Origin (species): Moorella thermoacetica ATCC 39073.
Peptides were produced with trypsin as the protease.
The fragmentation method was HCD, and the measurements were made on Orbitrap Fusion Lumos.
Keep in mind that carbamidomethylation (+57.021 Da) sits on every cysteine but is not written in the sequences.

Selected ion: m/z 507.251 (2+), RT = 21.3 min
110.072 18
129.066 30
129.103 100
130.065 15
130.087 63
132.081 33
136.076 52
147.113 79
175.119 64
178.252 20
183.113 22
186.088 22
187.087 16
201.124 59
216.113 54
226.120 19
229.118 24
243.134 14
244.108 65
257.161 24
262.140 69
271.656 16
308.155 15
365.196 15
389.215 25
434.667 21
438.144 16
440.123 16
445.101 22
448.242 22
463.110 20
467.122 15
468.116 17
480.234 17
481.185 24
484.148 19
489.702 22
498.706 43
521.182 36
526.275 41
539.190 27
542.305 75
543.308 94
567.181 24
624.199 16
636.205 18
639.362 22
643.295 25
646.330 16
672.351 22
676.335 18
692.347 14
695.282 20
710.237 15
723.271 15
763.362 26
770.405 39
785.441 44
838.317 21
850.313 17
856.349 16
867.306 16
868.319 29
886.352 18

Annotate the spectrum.
147.113 y1, 389.215 y3, 526.275 y4, 639.362 y5, 770.405 y6, 244.108 b2, 129.103 y1-H2O, 130.087 y1-NH3, 257.161 y2-H2O, 216.113 a2, 365.196 int(LHN), 110.072 H immonium

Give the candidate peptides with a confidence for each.
GWMLHNQK
Estimated probability: 99%
Competing matches: none

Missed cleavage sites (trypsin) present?
Count: 0.

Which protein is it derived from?
5-hydroxybenzimidazole synthase BzaB (bzaB, Q2RHR5), residues 193 to 200; number of other genes with the same peptide: 1.

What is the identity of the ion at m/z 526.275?
m/z 526.275, ion y4, the last 4 residues (HNQK), charge 1+.

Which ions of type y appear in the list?
y1, y3, y4, y5 and y6.